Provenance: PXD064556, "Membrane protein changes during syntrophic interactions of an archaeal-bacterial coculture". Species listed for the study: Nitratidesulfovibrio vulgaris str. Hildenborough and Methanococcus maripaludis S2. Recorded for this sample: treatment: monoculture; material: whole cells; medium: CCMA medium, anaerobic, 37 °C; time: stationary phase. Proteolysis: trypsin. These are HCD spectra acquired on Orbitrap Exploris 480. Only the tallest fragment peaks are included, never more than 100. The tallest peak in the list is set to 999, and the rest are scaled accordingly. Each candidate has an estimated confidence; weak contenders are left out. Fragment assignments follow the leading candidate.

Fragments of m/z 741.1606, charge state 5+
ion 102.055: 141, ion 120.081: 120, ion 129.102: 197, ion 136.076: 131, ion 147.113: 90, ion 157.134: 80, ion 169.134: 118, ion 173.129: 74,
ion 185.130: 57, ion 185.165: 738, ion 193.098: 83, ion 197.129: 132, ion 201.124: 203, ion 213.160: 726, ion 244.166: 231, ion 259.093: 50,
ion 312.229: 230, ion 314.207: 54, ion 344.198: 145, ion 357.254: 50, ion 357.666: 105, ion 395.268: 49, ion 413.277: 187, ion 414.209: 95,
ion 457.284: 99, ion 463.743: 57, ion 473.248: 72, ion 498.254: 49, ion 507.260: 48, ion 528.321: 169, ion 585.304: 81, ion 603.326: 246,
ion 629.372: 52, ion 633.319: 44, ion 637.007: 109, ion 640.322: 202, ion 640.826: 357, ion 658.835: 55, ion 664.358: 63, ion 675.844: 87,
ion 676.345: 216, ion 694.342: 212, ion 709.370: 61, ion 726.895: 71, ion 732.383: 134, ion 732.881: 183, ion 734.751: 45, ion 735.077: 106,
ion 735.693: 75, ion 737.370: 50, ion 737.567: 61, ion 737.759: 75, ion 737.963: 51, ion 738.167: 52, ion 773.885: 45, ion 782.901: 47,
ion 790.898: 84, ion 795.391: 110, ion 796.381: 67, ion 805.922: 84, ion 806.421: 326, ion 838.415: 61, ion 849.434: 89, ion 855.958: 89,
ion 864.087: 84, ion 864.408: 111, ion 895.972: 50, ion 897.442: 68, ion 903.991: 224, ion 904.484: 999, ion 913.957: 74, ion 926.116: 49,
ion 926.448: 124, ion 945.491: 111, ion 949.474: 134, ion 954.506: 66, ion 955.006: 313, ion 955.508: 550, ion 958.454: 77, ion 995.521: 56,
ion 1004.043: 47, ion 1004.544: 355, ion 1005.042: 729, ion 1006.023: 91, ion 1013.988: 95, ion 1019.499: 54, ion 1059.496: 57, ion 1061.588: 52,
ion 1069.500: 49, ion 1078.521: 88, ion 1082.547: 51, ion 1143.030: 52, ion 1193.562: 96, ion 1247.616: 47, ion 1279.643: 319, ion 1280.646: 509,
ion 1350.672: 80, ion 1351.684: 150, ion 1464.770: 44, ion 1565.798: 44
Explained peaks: y1 +K (147.113); y9 (945.491); y9++ (473.248); y10 +H (1082.547); y13++ +LEK (726.895); y15++ +NM (849.434); y16++ +E (913.957); y17++ +A (949.474); y17+++ (633.319); y18++ +E (1013.988); y19++ +E (1078.521); y20++ +E (1143.030); y21++ +T (1193.562); y23+++ +GF (864.087); y25+++ +SV (926.116); b6++ (357.666); b7++ +L (414.209); b8++ +V (463.743); b9++ +S (507.260); b11++ +VG (585.304); b12++ +F (658.835); b13++ +T (709.370); b14++ +E (773.885); b15++ +E (838.415); y1-H2O (129.102); y14-H2O (1565.798); y19-H2O++ (1069.500); b9-H2O++ (498.254); prec-H2O^5 (737.567); prec-NH3^5 (737.759); immonium E (102.055); immonium F (120.081); prec-NH3^5 M+1 (737.963); prec-NH3^5 M+2 (738.167); y25+++ M+1 (926.448)
Best match: M(ox)KAEHTLVSVGFTEEEAENMLEKHPSELSVGEK [99%]
PTMs: oxidation on M1; Formula: C158H253N41O57S2; Calculated mass: 3700.7600 Da; Precursor mass error: +1.8 ppm; Intensity explained: 19%; Bonds covered: 17 of 32; Order taken from the database: M1-T6, N19-M20, L21-K23, P25-E32